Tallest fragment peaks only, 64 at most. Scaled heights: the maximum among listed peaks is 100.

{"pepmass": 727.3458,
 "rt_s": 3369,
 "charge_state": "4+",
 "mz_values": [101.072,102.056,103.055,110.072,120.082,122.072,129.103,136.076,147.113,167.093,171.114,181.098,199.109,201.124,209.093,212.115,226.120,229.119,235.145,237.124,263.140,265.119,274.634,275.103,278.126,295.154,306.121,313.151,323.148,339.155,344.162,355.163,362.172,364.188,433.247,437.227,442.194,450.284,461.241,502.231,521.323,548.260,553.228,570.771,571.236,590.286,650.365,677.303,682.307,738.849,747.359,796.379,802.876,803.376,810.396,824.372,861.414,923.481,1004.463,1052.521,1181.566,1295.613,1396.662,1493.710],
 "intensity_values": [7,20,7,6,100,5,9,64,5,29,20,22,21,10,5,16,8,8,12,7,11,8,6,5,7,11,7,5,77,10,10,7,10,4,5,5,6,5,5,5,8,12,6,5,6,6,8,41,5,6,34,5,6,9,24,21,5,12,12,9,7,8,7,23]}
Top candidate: (+57.02)-HQPQEFPTYVEPTNEEIC(+57.02)EAFRK
Confidence in the match: possible
Not ruled out: H(+57.02)QPQEFPTYVEPTNEEIC(+57.02)EAFRK (unlikely)
Precursor neutral mass: 2905.354 Da
Fragment assignments, assuming the first: 120.082 [imm F] | 323.148 [b2] | 136.076 [imm Y] | 677.303 [b5] | 747.359 [y12^2+] | 167.093 [a1] | 810.396 [y6] | 1493.710 [y12] | 181.098 [int PT-H2O] | 199.109 [int PT] | 824.372 [b6] | 171.114 [int PT-CO] | 102.056 [imm E] | 235.145 [int YV-CO] | 548.260 [b4] | 923.481 [y7] | 1004.463 [b8-H2O] | 295.154 [a2] | 263.140 [int YV] | 339.155 [b5^2+] | 362.172 [int PTY] | 344.162 [int PTY-H2O] | 201.124 [int VE-CO] | 129.103 [y1-H2O] | 803.376 [y13-NH3^2+] | 1052.521 [y8] | 650.365 [y5] | 229.119 [int VE] | 521.323 [y4] | 226.120 [int QP] | 265.119 [int TY] | 1295.613 [y10] | 306.121 [b2-NH3] | 355.163 [int PQE] | 1396.662 [y11] | 237.124 [int TY-CO] | 1181.566 [y9] | 101.072 [imm Q] | 571.236 [int PTNEE] | 110.072 [imm H] | 802.876 [y13-H2O^2+] | 442.194 [int EPTN] | 590.286 [int PTYVE] | 274.634 [b4^2+] | 738.849 [y12-NH3^2+] | 461.241 [int PTYV] | 147.113 [y1] | 313.151 [int PTN] | 796.379 [a6] | 502.231 [int PQEF] | 861.414 [y14^2+] | 450.284 [y3] | 364.188 [int TYV]

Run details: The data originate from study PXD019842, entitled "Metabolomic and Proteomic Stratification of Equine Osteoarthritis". Origin (species): Equus caballus. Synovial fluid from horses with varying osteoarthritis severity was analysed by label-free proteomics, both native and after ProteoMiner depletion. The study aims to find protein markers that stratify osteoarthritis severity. Conditions of this sample: material: synovial fluid; extract: ProteoMiner depleted. Proteins were subjected to digestion with trypsin. The measurements were made on Q Exactive.